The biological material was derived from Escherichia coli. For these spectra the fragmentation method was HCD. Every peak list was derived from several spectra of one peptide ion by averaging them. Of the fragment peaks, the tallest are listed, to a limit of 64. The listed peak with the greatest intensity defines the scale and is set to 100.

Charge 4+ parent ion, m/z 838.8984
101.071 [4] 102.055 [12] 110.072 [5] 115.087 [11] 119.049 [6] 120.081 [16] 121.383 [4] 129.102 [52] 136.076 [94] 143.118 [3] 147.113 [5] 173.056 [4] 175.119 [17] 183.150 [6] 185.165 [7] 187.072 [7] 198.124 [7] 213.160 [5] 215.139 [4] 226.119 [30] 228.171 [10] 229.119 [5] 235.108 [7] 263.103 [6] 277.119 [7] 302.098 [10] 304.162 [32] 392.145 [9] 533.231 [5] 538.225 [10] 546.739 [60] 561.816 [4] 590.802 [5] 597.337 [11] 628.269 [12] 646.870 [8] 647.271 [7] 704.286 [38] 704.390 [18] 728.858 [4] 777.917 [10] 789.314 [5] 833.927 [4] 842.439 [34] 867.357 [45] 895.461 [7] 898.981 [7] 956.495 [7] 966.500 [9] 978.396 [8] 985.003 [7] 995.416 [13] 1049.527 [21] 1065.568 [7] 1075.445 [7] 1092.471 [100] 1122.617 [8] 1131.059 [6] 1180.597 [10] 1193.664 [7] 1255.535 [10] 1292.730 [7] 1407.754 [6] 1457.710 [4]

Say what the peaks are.
175.119 [y1 +R] | 304.162 [y2 +E] | 533.231 [y4 +ND] | 647.271 [y5 +N] | 867.357 [y7 +YG] | 995.416 [y8 +Q] | 1092.471 [y9 +P] | 546.739 [y9^2] | 1255.535 [y10 +Y] | 628.269 [y10^2] | 228.171 [b2 +VK] | 1122.617 [b10] | 561.816 [b10^2] | 1193.664 [b11 +A] | 597.337 [b11^2] | 1292.730 [b12 +V] | 646.870 [b12^2] | 1407.754 [b13 +D] | 704.390 [b13^2] | 777.917 [b14^2 +F] | 842.439 [b15^2 +E] | 898.981 [b16^2 +I] | 956.495 [b17^2 +D] | 985.003 [b18^2 +G] | 1049.527 [b19^2 +E] | 1131.059 [b20^2 +Y] | 978.396 [y8-17] | 1075.445 [y9-17] | 538.225 [y9-17^2] | 833.927 [b15-17^2] | 173.056 [int(DG)] | 187.072 [int(GE)] | 198.124 [int(PQ-28)] | 226.119 [int(PQ)] | 229.119 [int(ID)] | 235.108 [int(DF-28)] | 263.103 [int(DF)] | 277.119 [int(FE)] | 302.098 [int(DGE)] | 392.145 [int(DFE)] | 101.071 [imm Q] | 102.055 [imm E] | 120.081 [imm F] | 136.076 [imm Y]

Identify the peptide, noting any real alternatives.
VKPIRDENGLAVDFEIDGEYPQYGNNDER
Reliability: 0.99

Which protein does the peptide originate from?
PFL-like enzyme TdcE (tdcE, P42632), residues 549 to 577.

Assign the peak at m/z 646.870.
m/z 646.870 is labelled b12^2, which refers to the first 12 residues (VKPIRDENGLAV), charge 2+.